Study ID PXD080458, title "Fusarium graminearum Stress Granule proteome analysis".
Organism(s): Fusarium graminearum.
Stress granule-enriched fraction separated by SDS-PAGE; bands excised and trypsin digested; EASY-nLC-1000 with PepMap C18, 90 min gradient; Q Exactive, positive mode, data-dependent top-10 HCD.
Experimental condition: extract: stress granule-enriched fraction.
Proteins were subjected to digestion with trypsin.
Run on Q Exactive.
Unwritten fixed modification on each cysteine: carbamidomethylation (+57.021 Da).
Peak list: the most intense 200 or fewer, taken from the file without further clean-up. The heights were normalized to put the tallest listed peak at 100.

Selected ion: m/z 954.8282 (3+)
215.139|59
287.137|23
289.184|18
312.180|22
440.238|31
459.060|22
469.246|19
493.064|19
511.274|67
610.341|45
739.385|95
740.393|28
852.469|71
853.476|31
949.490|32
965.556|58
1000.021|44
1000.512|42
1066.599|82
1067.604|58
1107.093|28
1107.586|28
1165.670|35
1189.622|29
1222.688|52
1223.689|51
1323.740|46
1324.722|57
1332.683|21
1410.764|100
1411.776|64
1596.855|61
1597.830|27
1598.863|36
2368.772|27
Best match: ITGQSYTITSDVWSTGVTLLEVAQHR 0.99
Modified residues: none | Theoretical neutral mass: 2861.4559 Da | Precursor mass error: +2.4 ppm | Bonds covered: 17 of 25 | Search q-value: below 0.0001 | Protein's organism: Gibberella zeae | Order not shown by the fragments: I1-T2, G3-Y6, T7-I8, S10-V12, H25-R26
Ion assignments:
y13	1410.76
y6	739.39
y9	1066.60
y7	852.47
y4	511.27
y13 isotope	1411.78
y14	1596.86
b2	215.14
y9 isotope	1067.60
y8	965.56
y11	1222.69
y11 isotope	1223.69
y12	1323.74
y5	610.34
y18^2	1000.02
y10	1165.67
y17^2	949.49
y3	440.24
y7 isotope	853.48
y20^2 isotope	1107.59
y6 isotope	740.39
y20^2	1107.09
int. TGQ	287.14
y2	312.18
b5-18	469.25